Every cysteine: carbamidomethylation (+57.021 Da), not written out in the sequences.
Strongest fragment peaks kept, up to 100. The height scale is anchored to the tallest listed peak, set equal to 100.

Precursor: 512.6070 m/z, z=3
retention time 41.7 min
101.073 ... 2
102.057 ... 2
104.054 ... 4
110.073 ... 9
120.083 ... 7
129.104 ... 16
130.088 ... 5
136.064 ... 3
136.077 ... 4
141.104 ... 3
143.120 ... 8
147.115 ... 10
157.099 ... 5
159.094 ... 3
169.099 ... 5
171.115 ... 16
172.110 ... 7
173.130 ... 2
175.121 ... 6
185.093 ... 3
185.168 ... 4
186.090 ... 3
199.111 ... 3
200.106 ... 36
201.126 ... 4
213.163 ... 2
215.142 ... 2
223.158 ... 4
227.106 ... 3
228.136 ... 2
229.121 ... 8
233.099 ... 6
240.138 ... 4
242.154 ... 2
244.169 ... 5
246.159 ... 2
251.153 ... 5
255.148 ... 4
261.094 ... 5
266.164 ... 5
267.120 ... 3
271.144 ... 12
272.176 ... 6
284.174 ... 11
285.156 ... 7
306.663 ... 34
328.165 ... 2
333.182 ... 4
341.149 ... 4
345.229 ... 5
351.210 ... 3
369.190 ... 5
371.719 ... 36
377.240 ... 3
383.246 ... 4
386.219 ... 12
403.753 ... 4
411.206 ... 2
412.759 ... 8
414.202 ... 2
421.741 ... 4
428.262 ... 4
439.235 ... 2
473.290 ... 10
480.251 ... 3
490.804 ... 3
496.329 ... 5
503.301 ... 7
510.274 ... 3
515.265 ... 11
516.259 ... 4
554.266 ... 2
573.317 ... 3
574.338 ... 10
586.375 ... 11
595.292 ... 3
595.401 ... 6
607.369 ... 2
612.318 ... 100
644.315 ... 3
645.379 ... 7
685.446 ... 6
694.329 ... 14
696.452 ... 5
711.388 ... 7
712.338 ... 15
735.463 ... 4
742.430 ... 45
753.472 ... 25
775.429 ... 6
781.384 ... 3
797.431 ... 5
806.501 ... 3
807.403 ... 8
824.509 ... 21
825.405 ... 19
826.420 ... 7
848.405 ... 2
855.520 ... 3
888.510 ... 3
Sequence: KYFDGTIVPENPR [99%]
Mass error: +13.8 ppm | Matched intensity: 29% | Backbone bonds with an ion: 9 of 12 | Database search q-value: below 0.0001 | Source protein: Alanine--tRNA ligase (alaS, A0AAW8RDL1) | Location: 50-62
Annotated peaks: imm E 102.057, imm F 120.083, imm Y 136.077, y1 175.121, y2-17 255.148, y2 272.176, y5^2+ 306.663, int. PEN 341.149, y3-17 369.190, y3 386.219, b3 439.235, y4 515.265, b4 554.266, y5-17 595.292, y5 612.318, b6-18 694.329, y6 711.388, b6 712.338

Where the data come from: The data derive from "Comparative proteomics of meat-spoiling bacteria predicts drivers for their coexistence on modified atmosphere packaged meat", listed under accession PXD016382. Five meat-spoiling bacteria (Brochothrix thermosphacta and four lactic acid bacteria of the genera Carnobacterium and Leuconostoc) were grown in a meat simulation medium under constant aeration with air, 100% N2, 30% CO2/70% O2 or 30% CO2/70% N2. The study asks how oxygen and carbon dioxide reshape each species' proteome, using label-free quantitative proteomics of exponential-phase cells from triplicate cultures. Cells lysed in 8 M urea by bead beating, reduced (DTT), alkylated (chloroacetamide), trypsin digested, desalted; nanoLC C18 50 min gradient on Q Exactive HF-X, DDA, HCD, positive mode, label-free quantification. Recorded for this sample: material: bacterial cells; medium: meat simulation medium; time: exponential growth phase. enzyme=trypsin. The mass spectrometer used was Q Exactive HF-X, with HCD as the fragmentation method.